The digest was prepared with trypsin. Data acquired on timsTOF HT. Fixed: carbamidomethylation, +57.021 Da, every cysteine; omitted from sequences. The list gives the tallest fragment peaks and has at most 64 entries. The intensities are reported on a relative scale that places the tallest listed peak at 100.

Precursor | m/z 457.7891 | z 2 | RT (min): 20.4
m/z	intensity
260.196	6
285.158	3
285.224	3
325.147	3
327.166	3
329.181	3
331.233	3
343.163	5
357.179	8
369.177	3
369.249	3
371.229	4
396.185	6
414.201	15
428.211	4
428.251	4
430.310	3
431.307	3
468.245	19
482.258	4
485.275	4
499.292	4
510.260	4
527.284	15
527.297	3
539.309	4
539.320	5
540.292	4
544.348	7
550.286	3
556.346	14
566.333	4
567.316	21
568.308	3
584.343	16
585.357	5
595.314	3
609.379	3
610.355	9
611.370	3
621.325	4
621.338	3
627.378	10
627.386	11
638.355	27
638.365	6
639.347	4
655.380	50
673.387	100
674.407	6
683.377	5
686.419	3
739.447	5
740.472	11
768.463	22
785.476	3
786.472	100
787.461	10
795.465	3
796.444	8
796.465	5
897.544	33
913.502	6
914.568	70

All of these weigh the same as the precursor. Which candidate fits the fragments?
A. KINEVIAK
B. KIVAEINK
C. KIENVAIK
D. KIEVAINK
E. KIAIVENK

Choose C, KIENVAIK.

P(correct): 0.99
Ion assignments: 260.196 y2; 331.233 y3; 430.310 y4; 544.348 y5; 673.387 y6; 786.472 y7; 371.229 b3; 485.275 b4; 584.343 b5; 655.380 b6; 768.463 b7; 468.245 b4-17; 566.333 b5-18; 567.316 b5-17; 638.355 b6-17; 556.346 a5; 627.386 a6; 740.472 a7; 914.568 parent; 285.158 int NVA; 343.163 int ENV; 357.179 int IEN; 414.201 int ENVA